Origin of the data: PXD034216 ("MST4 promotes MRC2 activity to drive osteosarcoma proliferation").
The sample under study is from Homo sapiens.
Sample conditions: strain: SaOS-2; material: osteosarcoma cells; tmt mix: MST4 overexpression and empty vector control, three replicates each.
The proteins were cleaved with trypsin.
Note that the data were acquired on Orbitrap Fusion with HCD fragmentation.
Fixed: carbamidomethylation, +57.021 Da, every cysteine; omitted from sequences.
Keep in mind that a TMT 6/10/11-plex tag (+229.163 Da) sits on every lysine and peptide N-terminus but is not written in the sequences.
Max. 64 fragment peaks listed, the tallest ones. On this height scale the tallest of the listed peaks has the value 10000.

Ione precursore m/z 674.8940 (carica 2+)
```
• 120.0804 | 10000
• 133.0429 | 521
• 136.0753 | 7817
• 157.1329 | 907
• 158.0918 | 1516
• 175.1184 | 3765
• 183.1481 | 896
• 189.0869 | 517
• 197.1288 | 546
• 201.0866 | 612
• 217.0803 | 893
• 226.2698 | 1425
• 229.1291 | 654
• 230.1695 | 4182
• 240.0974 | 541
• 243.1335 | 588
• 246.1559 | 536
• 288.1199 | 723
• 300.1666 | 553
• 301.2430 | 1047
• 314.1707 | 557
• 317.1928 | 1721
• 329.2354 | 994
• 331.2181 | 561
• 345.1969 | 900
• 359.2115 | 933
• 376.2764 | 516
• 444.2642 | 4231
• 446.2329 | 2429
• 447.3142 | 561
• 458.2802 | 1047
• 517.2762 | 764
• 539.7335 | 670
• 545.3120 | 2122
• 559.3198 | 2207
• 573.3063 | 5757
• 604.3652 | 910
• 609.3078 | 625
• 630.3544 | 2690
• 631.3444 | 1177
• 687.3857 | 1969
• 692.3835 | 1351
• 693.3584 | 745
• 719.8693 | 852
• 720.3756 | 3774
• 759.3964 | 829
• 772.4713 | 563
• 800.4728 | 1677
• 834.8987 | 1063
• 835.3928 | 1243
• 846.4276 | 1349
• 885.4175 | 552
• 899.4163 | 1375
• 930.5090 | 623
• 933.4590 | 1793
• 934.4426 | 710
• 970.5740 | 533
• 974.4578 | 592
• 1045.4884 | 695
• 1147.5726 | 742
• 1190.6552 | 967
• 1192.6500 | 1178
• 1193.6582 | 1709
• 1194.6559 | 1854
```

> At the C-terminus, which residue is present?
Arginine (R).

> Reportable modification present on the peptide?
No, there is none to report.

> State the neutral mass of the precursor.
Applying (m/z − 1.00728) × 2 yields 1347.773 Da.

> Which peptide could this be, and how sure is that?
GETLGLIGFGR
Conf.: almost certain, 99%

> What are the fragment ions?
m/z 175.1184: y1 +R
m/z 517.2762: b3 +GET
m/z 630.3544: b4 +L
m/z 687.3857: b5 +G
m/z 800.4728: b6 +L
m/z 970.5740: b8 +IG
m/z 158.0918: y1-NH3
m/z 458.2802: y9-H2O++
m/z 772.4713: a6
m/z 120.0804: imm. F
m/z 230.1695: whole tag

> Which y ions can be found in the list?
y1.